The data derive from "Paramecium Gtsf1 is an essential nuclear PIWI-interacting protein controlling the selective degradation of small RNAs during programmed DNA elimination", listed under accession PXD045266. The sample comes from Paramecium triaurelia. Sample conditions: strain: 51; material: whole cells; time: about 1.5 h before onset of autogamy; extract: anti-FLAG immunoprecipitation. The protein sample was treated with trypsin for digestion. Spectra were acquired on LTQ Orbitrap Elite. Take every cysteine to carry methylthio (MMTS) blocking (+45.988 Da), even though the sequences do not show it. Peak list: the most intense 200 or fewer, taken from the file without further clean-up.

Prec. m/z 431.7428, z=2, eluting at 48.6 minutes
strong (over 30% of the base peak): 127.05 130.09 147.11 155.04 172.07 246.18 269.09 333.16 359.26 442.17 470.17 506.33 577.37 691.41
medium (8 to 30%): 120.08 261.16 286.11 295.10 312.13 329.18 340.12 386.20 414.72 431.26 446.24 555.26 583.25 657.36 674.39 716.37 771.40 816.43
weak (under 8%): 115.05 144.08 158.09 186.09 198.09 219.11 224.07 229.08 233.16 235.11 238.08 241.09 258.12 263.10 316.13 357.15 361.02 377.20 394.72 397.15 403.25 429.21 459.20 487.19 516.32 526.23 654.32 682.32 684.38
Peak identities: 120.08 is imm(F), 130.09 is y1-NH3, 144.08 is a2, 147.11 is y1, 155.04 is b2-NH3, 158.09 is int NA-CO, 172.07 is b2, 186.09 is int NA, 219.11 is int AF, 233.16 is int FL-CO, 246.18 is y2, 258.12 is a3, 261.16 is int FL, 269.09 is b3-NH3, 286.11 is b3, 340.12 is b4-NH3, 357.15 is b4, 359.26 is y3, 394.72 is y7-NH3²⁺, 446.24 is int NAFL, 487.19 is b5-NH3, 506.33 is y4, 577.37 is y5, 674.39 is y6-NH3, 691.41 is y6, 716.37 is b7
Leading candidate: GNNAFLVK
Confidence: secure, 99%
Mods: none
Chemical formula: C39H63N11O11
Precursor mass error: +0.2 ppm
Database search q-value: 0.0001